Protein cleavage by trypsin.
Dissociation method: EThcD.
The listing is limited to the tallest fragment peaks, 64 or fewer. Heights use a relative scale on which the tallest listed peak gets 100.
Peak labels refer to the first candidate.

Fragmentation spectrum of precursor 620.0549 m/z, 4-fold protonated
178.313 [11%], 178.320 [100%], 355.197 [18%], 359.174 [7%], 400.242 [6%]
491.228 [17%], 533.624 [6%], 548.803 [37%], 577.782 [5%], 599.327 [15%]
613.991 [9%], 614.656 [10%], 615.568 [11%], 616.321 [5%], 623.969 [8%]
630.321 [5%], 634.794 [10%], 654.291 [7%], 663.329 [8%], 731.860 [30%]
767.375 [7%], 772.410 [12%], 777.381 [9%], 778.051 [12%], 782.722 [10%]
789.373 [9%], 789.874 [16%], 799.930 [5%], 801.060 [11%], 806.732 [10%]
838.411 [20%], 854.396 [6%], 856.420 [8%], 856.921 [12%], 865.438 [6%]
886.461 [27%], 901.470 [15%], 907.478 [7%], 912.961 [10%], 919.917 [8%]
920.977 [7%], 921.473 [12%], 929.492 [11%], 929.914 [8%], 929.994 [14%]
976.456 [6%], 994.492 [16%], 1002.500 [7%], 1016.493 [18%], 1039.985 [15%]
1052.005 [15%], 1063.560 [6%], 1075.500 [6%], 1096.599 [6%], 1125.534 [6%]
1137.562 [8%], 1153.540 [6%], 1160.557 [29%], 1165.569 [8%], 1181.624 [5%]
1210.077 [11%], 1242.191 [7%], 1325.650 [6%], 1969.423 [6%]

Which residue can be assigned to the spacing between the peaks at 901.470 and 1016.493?
Observed 115.023, residue mass 115.027, matched to aspartate (D).

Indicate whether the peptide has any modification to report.
No, nothing to report.

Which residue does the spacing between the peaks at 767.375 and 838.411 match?
gap=71.036; residue=alanine (A); residue mass=71.037

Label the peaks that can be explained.
- y16 2+, 920.98
- y17 2+ +Y, 1002.50
- y21 3+, 782.72
- z4, 400.24
- z8, 901.47
- z9 +D, 1016.49
- z11 2+ +DH, 634.79
- z15 2+, 856.42
- z16 2+ +I, 912.96
- z17 2+ +Y, 994.49
- z18 2+ +D, 1052.01
- z21 2+ +GAV, 1165.57
- z21 3+, 777.38
- b4, 359.17
- c5, 491.23
- c6 +Y, 654.29
- c7 +I, 767.38
- c8 +A, 838.41
- c10 +KP, 1063.56
- c12 +FD, 1325.65
- c12 2+, 663.33
- c13 2+ +H, 731.86
- c14 2+ +D, 789.37
- c18 2+, 1039.99
- c19 2+ +A, 1075.50
- c21 2+ +VA, 1160.56
- z15 2+ 13C, 856.92
- y16 2+ 13C, 921.47

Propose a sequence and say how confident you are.
1) MGAVDYIAKPFDHDEMLQAVAR (very strong)

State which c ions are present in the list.
c5, c6, c7, c8, c10, c12, c13, c14, c18, c19 and c21.

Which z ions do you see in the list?
z4, z8, z9, z11, z15, z16, z17, z18 and z21.

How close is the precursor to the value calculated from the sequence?
By calculation the m/z is 620.0543, which means an error of +1.0 ppm.